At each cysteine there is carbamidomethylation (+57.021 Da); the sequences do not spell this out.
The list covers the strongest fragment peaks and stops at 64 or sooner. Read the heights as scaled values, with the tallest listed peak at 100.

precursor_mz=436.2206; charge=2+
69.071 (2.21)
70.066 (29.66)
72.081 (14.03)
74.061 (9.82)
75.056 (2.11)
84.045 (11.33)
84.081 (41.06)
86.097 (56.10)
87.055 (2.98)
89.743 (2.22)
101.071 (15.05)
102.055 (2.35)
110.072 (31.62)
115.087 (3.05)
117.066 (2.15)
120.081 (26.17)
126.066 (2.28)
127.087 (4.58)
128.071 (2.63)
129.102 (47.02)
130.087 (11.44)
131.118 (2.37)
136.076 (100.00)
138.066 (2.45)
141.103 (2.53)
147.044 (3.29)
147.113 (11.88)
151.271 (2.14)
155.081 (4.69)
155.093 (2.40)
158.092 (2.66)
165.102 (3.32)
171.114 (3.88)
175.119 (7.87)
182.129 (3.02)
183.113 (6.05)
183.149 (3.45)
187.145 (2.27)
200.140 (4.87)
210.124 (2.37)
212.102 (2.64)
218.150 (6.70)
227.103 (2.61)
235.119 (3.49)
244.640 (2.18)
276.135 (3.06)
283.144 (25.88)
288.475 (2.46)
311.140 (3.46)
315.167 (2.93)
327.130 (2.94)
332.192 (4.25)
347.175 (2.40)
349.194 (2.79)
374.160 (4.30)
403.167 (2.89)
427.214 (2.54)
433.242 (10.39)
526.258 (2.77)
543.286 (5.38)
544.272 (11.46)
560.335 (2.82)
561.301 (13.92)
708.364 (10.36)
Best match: YFQTNAK, firm, 99%
Mods: none
Error: +3.5 ppm
Matched intensity: 61%
Cleavages seen: 6 of 6
Stretches of unproven order: none
Peaks accounted for: 74.061 = imm. T, 84.045 = imm. Q-NH3, 84.081 = imm. K-NH3, 87.055 = imm. N, 101.071 = imm. Q, 120.081 = imm. F, 129.102 = y1-H2O, 130.087 = y1-NH3, 136.076 = imm. Y, 147.113 = y1, 200.140 = y2-H2O, 218.150 = y2, 283.144 = a2, 311.140 = b2, 315.167 = y3-NH3, 332.192 = y3, 427.214 = precursor-H2O++, 433.242 = y4, 543.286 = y5-H2O, 544.272 = y5-NH3, 561.301 = y5, 708.364 = y6

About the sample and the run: Organisms in this study: Anaerostipes caccae and Pseudoramibacter alactolyticus. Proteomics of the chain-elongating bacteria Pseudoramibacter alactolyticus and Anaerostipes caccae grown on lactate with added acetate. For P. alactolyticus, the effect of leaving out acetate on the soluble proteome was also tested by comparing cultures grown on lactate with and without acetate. Recorded for this sample: material: cells; time: mid-exponential phase. Digestion was done with trypsin. Instrument and fragmentation method: Q Exactive, HCD.